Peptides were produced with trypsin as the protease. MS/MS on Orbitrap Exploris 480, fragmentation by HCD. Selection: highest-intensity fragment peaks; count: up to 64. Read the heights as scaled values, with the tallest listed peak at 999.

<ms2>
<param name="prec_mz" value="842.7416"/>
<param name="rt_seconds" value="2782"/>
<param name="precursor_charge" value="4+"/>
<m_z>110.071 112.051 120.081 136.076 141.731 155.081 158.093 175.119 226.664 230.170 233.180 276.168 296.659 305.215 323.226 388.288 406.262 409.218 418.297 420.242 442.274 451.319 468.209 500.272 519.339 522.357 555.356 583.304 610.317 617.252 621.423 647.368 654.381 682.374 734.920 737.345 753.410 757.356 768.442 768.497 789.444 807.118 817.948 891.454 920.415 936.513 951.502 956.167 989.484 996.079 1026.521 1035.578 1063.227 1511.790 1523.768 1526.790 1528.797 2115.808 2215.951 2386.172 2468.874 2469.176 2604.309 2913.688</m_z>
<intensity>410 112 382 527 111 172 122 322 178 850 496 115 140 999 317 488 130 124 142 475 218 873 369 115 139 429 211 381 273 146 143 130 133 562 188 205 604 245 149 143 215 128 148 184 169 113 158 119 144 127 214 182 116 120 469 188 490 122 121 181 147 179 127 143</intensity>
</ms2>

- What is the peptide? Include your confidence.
  [TMTpro]-DYVAPTANLDQK[TMTpro]DK[TMTpro]QFVAK[TMTpro], very high, 99%

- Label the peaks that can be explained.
  120.081 Imm-F; 136.076 Imm-Y; 305.215 intact tag; 420.242 b1; 451.319 y1; 522.357 y2; 583.304 b2; 621.423 y3; 654.381 a3; 682.374 b3; 753.410 b4; 768.497 y4; 951.502 b6

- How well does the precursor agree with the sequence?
  m/z calculated: 842.7396. Resulting error: +2.4 ppm.

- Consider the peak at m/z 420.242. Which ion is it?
  The ion b1 accounts for m/z 420.242: the first residue (D), charge 1+.

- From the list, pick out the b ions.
  b1, b2, b3, b4 and b6.